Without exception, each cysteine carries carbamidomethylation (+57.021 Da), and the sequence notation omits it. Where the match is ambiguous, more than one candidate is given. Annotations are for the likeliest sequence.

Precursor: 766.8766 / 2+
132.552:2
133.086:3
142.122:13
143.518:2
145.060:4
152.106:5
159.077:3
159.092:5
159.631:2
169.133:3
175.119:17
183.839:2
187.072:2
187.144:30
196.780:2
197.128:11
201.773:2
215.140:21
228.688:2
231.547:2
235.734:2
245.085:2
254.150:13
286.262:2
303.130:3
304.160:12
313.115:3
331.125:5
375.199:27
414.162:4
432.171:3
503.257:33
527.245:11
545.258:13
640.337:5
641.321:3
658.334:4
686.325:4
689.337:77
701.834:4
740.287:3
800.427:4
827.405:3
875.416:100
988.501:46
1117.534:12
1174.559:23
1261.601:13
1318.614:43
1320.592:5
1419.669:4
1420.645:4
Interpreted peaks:
ion	m/z
GS internal	145.060
TG internal	159.077
imm W	159.092
y1	175.119
GE internal	187.072
a2	187.144
b2-H2O	197.128
b2	215.140
b3-H2O	254.150
TGSG internal	303.130
y2	304.160
GSGE internal	331.125
y3	375.199
y4	503.257
b6-H2O	527.245
b6	545.258
b7-H2O	640.337
b7	658.334
y5	689.337
y12-NH3(2+)	701.834
y6	875.416
y7	988.501
y8	1117.534
y9	1174.559
y10	1261.601
y11	1318.614
y12	1419.669
Best candidate: LTGSGELWWQAER (very strong, 99%)
Mods: none
Formula: C69H101N19O21
Bonds covered: 12 of 12
Protein: T-cell surface glycoprotein CD4 (CD4, P01730)
Organism: Homo sapiens
Order not fixed by the main ion series: none

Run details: Sample species: Homo sapiens. The protein sample was treated with trypsin for digestion. Precursor fragmentation: HCD.